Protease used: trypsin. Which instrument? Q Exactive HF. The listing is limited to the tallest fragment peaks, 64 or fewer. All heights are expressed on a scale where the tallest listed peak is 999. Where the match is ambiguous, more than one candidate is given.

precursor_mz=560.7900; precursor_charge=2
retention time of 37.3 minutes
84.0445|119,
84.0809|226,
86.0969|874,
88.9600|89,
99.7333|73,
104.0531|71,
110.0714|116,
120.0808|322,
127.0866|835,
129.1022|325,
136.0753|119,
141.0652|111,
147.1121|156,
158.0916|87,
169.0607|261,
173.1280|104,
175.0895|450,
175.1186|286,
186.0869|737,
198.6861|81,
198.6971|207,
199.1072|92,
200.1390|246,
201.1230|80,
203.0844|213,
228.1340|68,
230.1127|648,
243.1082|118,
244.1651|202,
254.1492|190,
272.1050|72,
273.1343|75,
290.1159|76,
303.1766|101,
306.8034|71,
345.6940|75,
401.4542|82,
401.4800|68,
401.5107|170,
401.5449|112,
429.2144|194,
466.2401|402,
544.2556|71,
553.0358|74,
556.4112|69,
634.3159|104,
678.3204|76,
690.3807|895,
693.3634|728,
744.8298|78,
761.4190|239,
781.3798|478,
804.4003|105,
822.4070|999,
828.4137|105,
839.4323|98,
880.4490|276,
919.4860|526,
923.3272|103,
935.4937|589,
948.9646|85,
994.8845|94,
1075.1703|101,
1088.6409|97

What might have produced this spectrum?
ANIENIYQR - near certain

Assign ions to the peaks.
84.0445 Imm-E-H2O, 86.0969 Imm-L/I, 136.0753 Imm-Y, 158.0916 a2, 169.0607 b2-NH3, 175.1186 y1, 186.0869 b2, 303.1766 y2, 466.2401 y3, 693.3634 y5, 804.4003 y6-H2O, 822.4070 y6, 935.4937 y7
Probably co-isolated: AMSAAPTFTPK, 2+, precursor 561.29. Ions: 147.1121 y1, 203.0844 b2, 244.1651 y2, 290.1159 b3, 690.3807 y6, 761.4190 y7, 919.4860 y9